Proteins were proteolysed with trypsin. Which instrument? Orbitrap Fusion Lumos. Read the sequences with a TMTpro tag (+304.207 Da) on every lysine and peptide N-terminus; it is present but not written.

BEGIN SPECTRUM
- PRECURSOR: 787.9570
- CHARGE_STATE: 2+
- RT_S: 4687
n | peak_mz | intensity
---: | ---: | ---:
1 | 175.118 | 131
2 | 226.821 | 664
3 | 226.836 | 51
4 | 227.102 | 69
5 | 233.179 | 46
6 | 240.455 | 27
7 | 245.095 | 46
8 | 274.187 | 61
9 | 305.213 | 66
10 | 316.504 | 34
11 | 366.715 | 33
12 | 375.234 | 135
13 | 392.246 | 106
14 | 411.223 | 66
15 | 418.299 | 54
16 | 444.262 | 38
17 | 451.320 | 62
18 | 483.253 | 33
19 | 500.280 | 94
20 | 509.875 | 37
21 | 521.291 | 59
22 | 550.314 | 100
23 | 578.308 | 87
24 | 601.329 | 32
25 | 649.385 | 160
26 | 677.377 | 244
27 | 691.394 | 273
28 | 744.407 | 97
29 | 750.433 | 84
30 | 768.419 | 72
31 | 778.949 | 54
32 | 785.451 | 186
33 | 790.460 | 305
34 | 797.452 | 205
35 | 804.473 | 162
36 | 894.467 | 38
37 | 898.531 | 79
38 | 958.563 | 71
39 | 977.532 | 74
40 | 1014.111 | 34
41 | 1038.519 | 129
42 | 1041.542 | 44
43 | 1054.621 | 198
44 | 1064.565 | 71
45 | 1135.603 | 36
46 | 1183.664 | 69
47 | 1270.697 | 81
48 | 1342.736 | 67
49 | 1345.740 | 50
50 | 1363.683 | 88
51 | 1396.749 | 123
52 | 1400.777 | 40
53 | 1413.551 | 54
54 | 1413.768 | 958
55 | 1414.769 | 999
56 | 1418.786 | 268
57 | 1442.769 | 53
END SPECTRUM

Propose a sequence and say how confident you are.
SEGVLPAIESLR (confidence 99%)

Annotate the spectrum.
175.118: y1, 305.213: whole tag, 375.234: y3, 392.246: b1, 411.223: internal PAIE, 521.291: b2, 550.314: a3, 578.308: b3, 677.377: b4, 768.419: y7-NH3, 778.949: precursor-H2O²⁺, 785.451: y7, 790.460: b5, 898.531: y8, 1054.621: y10, 1183.664: y11, 1400.777: b11
Probably mixed in: SGTVTFTPEVGSAAFETSLR/3 at m/z 787.75, with 649.385: b4, 750.433: b5, 894.467: y8, 1038.519: y10, 1363.683: y13